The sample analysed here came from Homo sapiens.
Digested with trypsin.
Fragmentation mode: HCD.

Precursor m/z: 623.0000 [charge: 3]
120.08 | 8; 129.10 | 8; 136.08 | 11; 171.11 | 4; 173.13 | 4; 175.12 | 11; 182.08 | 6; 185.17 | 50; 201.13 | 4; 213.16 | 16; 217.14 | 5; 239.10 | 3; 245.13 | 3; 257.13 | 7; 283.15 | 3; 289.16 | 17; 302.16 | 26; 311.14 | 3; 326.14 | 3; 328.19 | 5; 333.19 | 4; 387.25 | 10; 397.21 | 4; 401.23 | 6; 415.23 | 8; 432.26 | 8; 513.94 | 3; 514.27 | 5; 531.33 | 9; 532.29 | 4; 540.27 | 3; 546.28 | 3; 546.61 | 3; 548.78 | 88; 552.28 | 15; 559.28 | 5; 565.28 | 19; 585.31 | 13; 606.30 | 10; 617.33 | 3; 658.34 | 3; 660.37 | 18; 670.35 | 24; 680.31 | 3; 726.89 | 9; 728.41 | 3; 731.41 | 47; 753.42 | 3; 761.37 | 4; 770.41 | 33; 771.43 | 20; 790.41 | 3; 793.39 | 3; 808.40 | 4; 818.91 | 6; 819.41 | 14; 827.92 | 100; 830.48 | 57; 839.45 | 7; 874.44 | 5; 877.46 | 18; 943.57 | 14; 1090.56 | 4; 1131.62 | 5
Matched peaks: 175.12 [y(1)] | 289.16 [y(2)] | 565.28 [y(4)] | 680.31 [y(5)] | 793.39 [y(6)] | 548.78 [y(8)++] | 606.30 [y(9)++] | 670.35 [y(10)++] | 726.89 [y(11)++] | 770.41 [y(12)++] | 513.94 [y(12)+++] | 827.92 [y(13)++] | 552.28 [y(13)+++] | 877.46 [y(14)++] | 585.31 [y(14)+++] | 213.16 [b(2)] | 328.19 [b(3)] | 771.43 [b(7)] | 540.27 [y(8)-NH3++] | 818.91 [y(13)-H2O++] | 819.41 [y(13)-NH3++] | 397.21 [b(4)-H2O] | 753.42 [b(7)-H2O] | 185.17 [a(2)] | 617.33 [prec-NH3+++] | 173.13 [internal-SI-CO] | 201.13 [internal-SI] | 532.29 [internal-DFRL] | 120.08 [Imm-F]
Assignment: LVDSIKDFRLDFENR (99%)
Chemical formula: C83H131N23O26 | Calculated mass: 1865.9636 Da | Error: +7.8 ppm | Bonds covered: 12 of 14 | From protein: Cytoplasmic dynein 2 heavy chain 1 (DYNC2H1, Q8NCM8) | Protein positions: 448-462 | Taxon: Homo sapiens | Observed mass: 1865.978 Da